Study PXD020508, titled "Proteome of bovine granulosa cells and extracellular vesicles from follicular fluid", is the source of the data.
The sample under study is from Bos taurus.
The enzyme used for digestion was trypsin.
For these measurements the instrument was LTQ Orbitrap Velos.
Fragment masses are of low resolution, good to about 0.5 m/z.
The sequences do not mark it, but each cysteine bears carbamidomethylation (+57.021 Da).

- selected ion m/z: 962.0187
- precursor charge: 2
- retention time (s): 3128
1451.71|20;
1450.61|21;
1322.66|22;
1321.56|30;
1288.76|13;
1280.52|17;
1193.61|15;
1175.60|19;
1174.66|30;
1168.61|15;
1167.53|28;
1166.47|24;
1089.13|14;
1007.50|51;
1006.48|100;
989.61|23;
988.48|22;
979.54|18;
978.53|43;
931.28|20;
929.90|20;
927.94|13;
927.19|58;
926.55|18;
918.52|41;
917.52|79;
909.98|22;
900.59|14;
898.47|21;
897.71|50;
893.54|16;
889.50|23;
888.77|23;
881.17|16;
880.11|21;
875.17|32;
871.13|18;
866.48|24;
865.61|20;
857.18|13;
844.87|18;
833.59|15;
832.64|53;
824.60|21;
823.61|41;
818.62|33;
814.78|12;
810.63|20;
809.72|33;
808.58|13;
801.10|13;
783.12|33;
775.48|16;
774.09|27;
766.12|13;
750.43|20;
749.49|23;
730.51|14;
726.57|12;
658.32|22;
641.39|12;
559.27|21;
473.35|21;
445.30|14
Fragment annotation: y4 (473.35) | y6 +FE (749.49) | y8 +PA (917.52) | y10 +YL (1193.61) | y15++ (897.71) | b6 (730.51) | b7 +Y (893.54) | b8 +L (1006.48) | b10 +PA (1174.66) | b11 +F (1321.56) | b12 +E (1450.61) | b14++ +NV (832.64) | b8-H2O (988.48) | b8-NH3 (989.61) | y13++ or b13++ (783.12) | y8 13C (918.52) | b8 13C (1007.50) | b10 13C (1175.60) | b11 13C (1322.66) | b12 13C (1451.71)
Peptide: EKTTNRYLPAFENVLK
Match probability: 99%
PTMs: none
Mass error: -1.7 ppm
Intensity explained: 43%
Bond coverage: 8 of 15
Source protein: Glutathione S-transferase A1 (GSTA1, Q28035)
Position in protein: 126-141
Observed mass: 1922.023 Da
Residues whose order the peaks leave open: K2-R6, P9-A10, N13-V14, L15-K16